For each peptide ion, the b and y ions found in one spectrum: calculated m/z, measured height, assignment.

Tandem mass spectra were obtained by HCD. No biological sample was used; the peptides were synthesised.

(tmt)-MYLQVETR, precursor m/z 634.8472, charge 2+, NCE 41
```
175.119[639] <y1>
276.167[999] <y2>
361.211[460] <b1>
405.209[200] <y3>
504.278[110] <y4>
524.274[739] <b2>
632.336[80] <y5>
637.358[619] <b3>
745.420[120] <y6>
765.417[709] <b4>
864.485[150] <b5>
908.484[220] <y7>
993.528[80] <b6>
```

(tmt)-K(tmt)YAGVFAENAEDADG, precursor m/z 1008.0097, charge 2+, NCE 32
```
191.066[50] <y2>
262.103[20] <y3>
506.173[20] <y5>
577.210[20] <y6>
587.428[220] <b1>
598.366[480] <b7^2>
662.887[829] <b8^2>
691.253[10] <y7>
719.908[999] <b9^2>
750.491[100] <b2>
755.427[490] <b10^2>
819.948[310] <b11^2>
821.529[100] <b3>
877.462[729] <b12^2>
878.550[150] <b4>
912.980[100] <b13^2>
970.494[190] <b14^2>
977.618[260] <b5>
1124.687[200] <b6>
1195.724[140] <b7>
1324.767[120] <b8>
1438.809[70] <b9>
1509.847[10] <b10>
```

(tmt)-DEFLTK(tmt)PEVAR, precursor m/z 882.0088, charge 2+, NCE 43
```
175.119[999] <y1>
246.156[100] <y2>
345.197[849] <b1>
474.240[869] <b2>
571.320[559] <y5>
596.853[240] <b6^2>
621.308[519] <b3>
645.379[80] <b7^2>
709.900[320] <b8^2>
734.392[380] <b4>
835.440[210] <b5>
928.578[150] <y6>
1029.625[210] <y7>
1142.709[110] <y8>
1289.778[150] <y9>
1418.793[290] <b8>
```

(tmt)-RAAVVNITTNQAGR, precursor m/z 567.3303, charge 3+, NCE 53
```
175.119[789] <y1>
193.639[529] <b1^2>
229.158[420] <b2^2>
232.140[310] <y2>
264.676[819] <b3^2>
303.178[330] <y3>
314.211[500] <b4^2>
363.745[470] <b5^2>
386.271[390] <b1>
420.766[999] <b6^2>
431.236[270] <y4>
457.308[190] <b2>
477.308[80] <b7^2>
528.346[779] <b3>
545.279[350] <y5>
627.414[799] <b4>
646.327[320] <y6>
726.482[230] <b5>
747.374[390] <y7>
840.525[519] <b6>
```

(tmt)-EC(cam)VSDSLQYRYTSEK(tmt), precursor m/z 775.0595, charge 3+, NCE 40
```
359.213[509] <b1>
376.276[649] <y1>
505.318[190] <y2>
506.785[50] <y6^2>
519.243[519] <b2>
588.317[40] <y7^2>
592.350[400] <y3>
618.312[280] <b3>
693.398[420] <y4>
705.344[170] <b4>
708.888[50] <y9^2>
734.359[90] <b10^2>
752.404[679] <y10^2>
809.917[40] <y11^2>
820.371[999] <b5>
853.433[90] <y12^2>
856.461[450] <y5>
866.414[40] <b12^2>
902.968[70] <y13^2>
907.403[589] <b6>
974.451[120] <b14^2>
982.983[190] <y14^2>
1012.562[30] <y6>
1020.487[290] <b7>
1148.546[230] <b8>
1175.626[30] <y7>
1303.684[40] <y8>
1311.609[70] <b9>
1705.859[40] <y12>
```

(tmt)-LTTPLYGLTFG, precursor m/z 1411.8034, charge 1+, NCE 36
```
223.108[30] <y2>
324.155[20] <y3>
343.254[749] <b1>
444.302[909] <b2>
545.350[999] <b3>
642.402[40] <b4>
755.486[410] <b5>
867.461[20] <y8>
918.550[180] <b6>
975.571[240] <b7>
1088.655[70] <b8>
1189.703[20] <b9>
```

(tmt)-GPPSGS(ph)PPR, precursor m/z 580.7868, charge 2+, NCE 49
```
175.119[999] <y1>
272.172[130] <y2>
287.192[779] <b1>
369.224[579] <y3>
384.244[250] <b2>
568.329[420] <b4>
625.351[80] <b5>
```

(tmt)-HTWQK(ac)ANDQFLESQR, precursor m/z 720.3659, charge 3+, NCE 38
```
175.119[749] <y1>
234.642[50] <b2^2>
303.178[140] <y2>
327.682[170] <b3^2>
367.229[919] <b1>
390.210[999] <y3>
391.711[200] <b4^2>
468.277[979] <b2>
476.764[500] <b5^2>
512.282[100] <b6^2>
519.252[629] <y4>
569.304[30] <b7^2>
626.817[100] <b8^2>
632.336[679] <y5>
654.356[529] <b3>
764.381[40] <b10^2>
779.405[559] <y6>
782.415[829] <b4>
907.463[320] <y7>
952.520[150] <b5>
1022.490[160] <y8>
1136.533[240] <y9>
1207.570[160] <y10>
1377.676[40] <y11>
```

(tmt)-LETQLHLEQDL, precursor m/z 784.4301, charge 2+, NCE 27
```
132.102[20] <y1>
247.129[50] <y2>
343.254[30] <b1>
375.187[90] <y3>
472.297[30] <b2>
476.277[490] <b6^2>
504.230[60] <y4>
532.819[300] <b7^2>
573.345[30] <b3>
597.340[659] <b8^2>
617.314[80] <y5>
661.369[549] <b9^2>
701.403[110] <b4>
718.883[999] <b10^2>
754.373[190] <y6>
814.487[360] <b5>
951.546[280] <b6>
1064.630[120] <b7>
1193.673[70] <b8>
```

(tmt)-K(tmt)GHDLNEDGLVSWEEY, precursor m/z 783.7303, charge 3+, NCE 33
```
182.081[190] <y1>
311.124[30] <y2>
391.258[10] <b3^2>
440.166[10] <y3>
448.771[150] <b4^2>
505.313[40] <b5^2>
562.335[80] <b6^2>
587.428[40] <b1>
626.856[130] <b7^2>
644.450[10] <b2>
684.370[410] <b8^2>
712.880[799] <b9^2>
769.422[999] <b10^2>
818.957[490] <b11^2>
862.473[260] <b12^2>
896.535[50] <b4>
955.512[60] <b13^2>
1020.034[50] <b14^2>
```